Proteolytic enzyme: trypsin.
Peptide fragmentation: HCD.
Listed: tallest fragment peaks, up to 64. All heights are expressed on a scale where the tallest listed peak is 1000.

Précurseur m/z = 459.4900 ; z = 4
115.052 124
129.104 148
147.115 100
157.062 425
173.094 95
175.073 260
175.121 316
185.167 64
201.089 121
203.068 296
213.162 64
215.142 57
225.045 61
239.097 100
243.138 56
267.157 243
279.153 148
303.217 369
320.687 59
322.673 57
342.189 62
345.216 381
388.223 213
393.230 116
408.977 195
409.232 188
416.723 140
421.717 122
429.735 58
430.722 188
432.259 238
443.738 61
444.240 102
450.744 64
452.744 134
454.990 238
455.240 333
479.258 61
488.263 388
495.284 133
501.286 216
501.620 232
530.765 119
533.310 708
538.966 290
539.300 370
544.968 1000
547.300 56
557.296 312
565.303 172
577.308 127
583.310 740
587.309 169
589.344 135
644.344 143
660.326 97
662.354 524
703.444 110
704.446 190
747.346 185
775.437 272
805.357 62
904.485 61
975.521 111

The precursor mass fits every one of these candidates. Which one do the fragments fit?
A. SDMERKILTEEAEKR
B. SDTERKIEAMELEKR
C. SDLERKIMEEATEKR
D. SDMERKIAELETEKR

The answer is SDMERKIAELETEKR, option D. Compare the matched b and y ions: 11 for A, 6 for B, 8 for C and 20 for D.

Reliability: 90%
Peak annotations: int. AE-CO (173.09) | a2 (175.07) | y1 (175.12) | int. AE (201.09) | b2 (203.07) | int. EL-CO (215.14) | int. EL (243.14) | y4^2+ (267.16) | y2 (303.22) | y5-H2O^2+ (322.67) | y6^2+ (388.22) | y13^4+ (408.98) | b7-H2O^2+ (421.72) | b7^2+ (430.72) | y3 (432.26) | y7-H2O^2+ (443.74) | y7^2+ (452.74) | precursor-H2O^4+ (454.99) | precursor-NH3^4+ (455.24) | y8-H2O^2+ (479.26) | y8^2+ (488.26) | y12^3+ (501.29) | y12^3+ M+1 (501.62) | b9^2+ (530.77) | y4 (533.31) | y13^3+ (544.97) | y14^3+ (583.31) | b10^2+ (587.31) | y5-H2O (644.34) | y5 (662.35) | b6 (747.35) | y6 (775.44) | y7 (904.49) | y8 (975.52)